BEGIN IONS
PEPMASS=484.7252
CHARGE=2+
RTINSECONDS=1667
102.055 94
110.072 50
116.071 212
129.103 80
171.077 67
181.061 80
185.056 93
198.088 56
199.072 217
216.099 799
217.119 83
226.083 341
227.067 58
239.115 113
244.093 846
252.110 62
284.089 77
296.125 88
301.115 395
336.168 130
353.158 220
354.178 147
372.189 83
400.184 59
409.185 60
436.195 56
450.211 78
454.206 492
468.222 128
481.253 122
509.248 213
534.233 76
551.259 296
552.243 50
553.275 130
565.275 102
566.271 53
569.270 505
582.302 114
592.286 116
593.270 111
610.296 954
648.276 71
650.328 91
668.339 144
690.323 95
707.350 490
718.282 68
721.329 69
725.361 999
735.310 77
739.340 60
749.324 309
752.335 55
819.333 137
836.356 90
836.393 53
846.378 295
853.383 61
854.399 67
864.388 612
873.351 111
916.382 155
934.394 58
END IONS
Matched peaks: 102.055 imm E; 110.072 imm H; 116.071 y1; 216.099 a2; 217.119 y2; 226.083 b2-H2O; 227.067 b2-NH3; 239.115 int(HT); 244.093 b2; 252.110 int(NH); 284.089 b3-NH3; 301.115 b3; 336.168 y3-H2O; 353.158 int(TNH); 354.178 y3; 372.189 a4; 400.184 b4; 450.211 y4-H2O; 454.206 int(TNHT); 468.222 y4; 551.259 y5-H2O; 552.243 y5-NH3; 569.270 y5; 650.328 y6-H2O; 668.339 y6; 707.350 y7-H2O; 725.361 y7; 735.310 b7-NH3; 752.335 b7; 836.356 b8-NH3; 836.393 y8-H2O; 853.383 b8; 854.399 y8
Call: NEGVTNHTP
Certainty: 99%
Modified residues: none
Calculated mass: 967.4359 Da
Precursor mass error: -0.1 ppm
Bonds covered: 8 of 8
Species: Homo sapiens
Order taken from the database: none

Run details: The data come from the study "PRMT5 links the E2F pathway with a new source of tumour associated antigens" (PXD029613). Sample source (organism): Homo sapiens. Immunopeptidomics of HLA class I peptides from HCT116 colon cancer cells treated with the PRMT5 inhibitor T1-44 or DMSO vehicle. The aim is to find retained-intron-derived peptides presented on MHC class I after PRMT5 inhibition. The sample: strain: HCT116; material: colon cancer cells. These peptides were analyzed without prior protease digestion. For these measurements the instrument was Orbitrap Fusion Lumos.